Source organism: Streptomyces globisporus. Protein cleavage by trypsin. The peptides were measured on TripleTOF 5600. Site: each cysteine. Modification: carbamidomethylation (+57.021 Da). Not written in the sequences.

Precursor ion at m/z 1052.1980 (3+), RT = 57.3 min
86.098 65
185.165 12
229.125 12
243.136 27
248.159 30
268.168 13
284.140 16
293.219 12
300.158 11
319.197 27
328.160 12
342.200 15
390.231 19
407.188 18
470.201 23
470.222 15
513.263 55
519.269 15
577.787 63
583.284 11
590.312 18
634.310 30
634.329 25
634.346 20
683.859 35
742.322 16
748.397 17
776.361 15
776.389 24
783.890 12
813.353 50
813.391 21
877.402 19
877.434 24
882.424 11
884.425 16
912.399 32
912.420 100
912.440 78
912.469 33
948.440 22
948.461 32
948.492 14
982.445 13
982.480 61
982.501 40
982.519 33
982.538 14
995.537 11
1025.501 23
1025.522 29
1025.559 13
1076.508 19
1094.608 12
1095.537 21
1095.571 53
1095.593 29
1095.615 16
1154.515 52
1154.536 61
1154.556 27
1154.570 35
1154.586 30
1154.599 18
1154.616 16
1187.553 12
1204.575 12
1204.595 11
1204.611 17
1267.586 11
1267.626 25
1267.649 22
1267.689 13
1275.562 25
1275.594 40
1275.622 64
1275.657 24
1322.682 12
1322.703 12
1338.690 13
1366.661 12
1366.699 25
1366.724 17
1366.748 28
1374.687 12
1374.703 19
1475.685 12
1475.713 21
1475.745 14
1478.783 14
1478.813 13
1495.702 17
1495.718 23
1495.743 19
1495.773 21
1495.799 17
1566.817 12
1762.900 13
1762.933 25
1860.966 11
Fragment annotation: 86.098 -> immonium L/I, 248.159 -> y2, 319.197 -> y3, 328.160 -> int. AQQ, 342.200 -> int. VIE, 390.231 -> y4, 407.188 -> b8 2+, 513.263 -> b10 2+, 519.269 -> y5, 577.787 -> b11 2+, 590.312 -> y6, 634.329 -> b12 2+, 683.859 -> b13 2+, 742.322 -> b7, 748.397 -> b14 2+, 776.389 -> y8, 783.890 -> b15 2+, 813.353 -> b8, 877.434 -> y9, 912.440 -> b9, 948.461 -> y10, 1025.522 -> b10, 1076.508 -> y11, 1095.571 -> b21-NH3 2+, 1154.556 -> b11, 1187.553 -> y12-NH3, 1204.575 -> y12, 1267.649 -> b12, 1275.622 -> y13, 1366.724 -> b13, 1374.687 -> y14, 1475.745 -> y15, 1495.743 -> b14, 1566.817 -> b15, 1762.900 -> b17-H2O
Possible peptides:
1. RGDNAPMAVIELVEALTVAQQATGEAEAATK, probability 0.99
Molecular formula: C133H224N38O48S
Calculated monoisotopic mass: 3153.5976 Da
Share of listed intensity explained: 40%
Bonds covered: 22 of 30
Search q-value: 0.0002
Protein's organism: Streptomyces globisporus
Precursor neutral mass: 3153.572 Da
Looks chimeric with: VLSERNPADIPWGELGVDIVIESTGIFTK, 3+, precursor 1052.55. Ions: 982.501 -> b9, 995.537 -> y9, 1094.608 -> y10, 1478.813 -> y14